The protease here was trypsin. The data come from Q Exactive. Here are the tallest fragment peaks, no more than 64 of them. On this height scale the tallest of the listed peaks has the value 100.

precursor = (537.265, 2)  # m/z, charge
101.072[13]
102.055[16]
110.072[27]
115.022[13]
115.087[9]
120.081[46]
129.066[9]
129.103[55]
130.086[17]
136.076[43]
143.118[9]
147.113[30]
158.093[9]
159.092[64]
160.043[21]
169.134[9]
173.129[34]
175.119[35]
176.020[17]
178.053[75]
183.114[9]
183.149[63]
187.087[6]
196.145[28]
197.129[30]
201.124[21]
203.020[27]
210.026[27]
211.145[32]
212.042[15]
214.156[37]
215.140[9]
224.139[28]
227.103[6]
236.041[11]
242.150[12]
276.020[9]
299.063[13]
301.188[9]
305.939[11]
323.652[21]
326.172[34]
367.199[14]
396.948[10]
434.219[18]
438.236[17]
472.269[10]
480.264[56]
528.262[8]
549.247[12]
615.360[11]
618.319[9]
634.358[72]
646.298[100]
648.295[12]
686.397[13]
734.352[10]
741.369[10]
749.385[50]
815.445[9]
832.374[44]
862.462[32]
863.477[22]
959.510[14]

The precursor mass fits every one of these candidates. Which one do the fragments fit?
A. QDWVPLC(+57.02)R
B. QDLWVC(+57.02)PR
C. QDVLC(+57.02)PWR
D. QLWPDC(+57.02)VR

(D)

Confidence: 0.99
Annotation: 101.072 = a1; 158.093 = y1-NH3; 159.092 = imm W; 175.119 = y1; 214.156 = a2; 224.139 = b2-H2O; 242.150 = b2; 323.652 = y5++; 434.219 = y3; 528.262 = precursor-H2O++; 549.247 = y4; 646.298 = y5; 832.374 = y6